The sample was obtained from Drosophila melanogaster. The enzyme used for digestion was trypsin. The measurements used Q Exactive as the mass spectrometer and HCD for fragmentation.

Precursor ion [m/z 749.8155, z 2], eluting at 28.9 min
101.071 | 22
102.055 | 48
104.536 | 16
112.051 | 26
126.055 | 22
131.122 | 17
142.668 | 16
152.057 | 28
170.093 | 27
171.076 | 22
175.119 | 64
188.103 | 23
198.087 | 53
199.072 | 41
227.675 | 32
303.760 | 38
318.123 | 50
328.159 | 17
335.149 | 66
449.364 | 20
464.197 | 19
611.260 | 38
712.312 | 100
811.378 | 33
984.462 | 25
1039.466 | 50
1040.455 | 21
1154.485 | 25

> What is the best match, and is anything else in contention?
QSEDGGNVTFEC[Carbamidomethyl]R 99%

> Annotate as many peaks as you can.
y1: 175.119
y2: 335.149
y3: 464.197
y4: 611.260
y5: 712.312
y6: 811.378
y9: 1039.466
y10: 1154.485
y2-NH3: 318.123
b2-H2O: 198.087
b2-NH3: 199.072
a1: 101.071
a2: 188.103
imm E: 102.055

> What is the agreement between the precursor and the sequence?
Since the calculated m/z is 749.8150, the error works out to +0.7 ppm.